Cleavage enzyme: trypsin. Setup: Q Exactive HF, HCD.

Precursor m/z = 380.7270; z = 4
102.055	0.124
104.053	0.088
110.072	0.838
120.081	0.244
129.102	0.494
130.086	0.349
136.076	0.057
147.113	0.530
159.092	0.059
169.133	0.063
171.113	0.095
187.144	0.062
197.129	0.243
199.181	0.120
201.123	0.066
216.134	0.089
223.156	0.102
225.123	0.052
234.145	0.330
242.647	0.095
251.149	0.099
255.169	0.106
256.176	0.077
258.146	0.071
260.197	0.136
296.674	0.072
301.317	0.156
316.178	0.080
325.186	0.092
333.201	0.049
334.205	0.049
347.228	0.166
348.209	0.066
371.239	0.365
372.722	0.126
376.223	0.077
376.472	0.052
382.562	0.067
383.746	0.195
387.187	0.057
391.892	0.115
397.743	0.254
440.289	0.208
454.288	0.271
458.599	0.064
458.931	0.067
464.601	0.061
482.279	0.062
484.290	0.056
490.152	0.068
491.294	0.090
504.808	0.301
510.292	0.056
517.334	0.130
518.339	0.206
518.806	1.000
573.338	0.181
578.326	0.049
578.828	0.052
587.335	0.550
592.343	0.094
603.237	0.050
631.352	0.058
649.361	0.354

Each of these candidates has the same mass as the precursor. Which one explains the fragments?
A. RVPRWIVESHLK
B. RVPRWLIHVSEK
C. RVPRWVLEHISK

C

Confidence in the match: 0.99
Annotation:
* 147.11 = y1
* 234.15 = y2
* 347.23 = y3
* 484.29 = y4
* 242.65 = y4²⁺
* 256.18 = b2
* 255.17 = b4²⁺
* 348.21 = b5²⁺
* 397.74 = b6²⁺
* 454.29 = b7²⁺
* 518.81 = b8²⁺
* 587.34 = b9²⁺
* 391.89 = b9³⁺
* 458.60 = b11³⁺
* 129.10 = y1-H2O
* 130.09 = y1-NH3
* 216.13 = y2-H2O
* 120.08 = b2-NH3²⁺
* 510.29 = b8-NH3²⁺
* 578.33 = b9-H2O²⁺
* 578.83 = b9-NH3²⁺
* 376.22 = precursor-H2O⁴⁺
* 376.47 = precursor-NH3⁴⁺
* 169.13 = internal VP-CO
* 197.13 = internal VP
* 201.12 = internal IS
* 223.16 = internal HI-CO
* 251.15 = internal HI
* 102.06 = Imm-E
* 110.07 = Imm-H
* 159.09 = Imm-W
* 458.93 = b11³⁺ 13C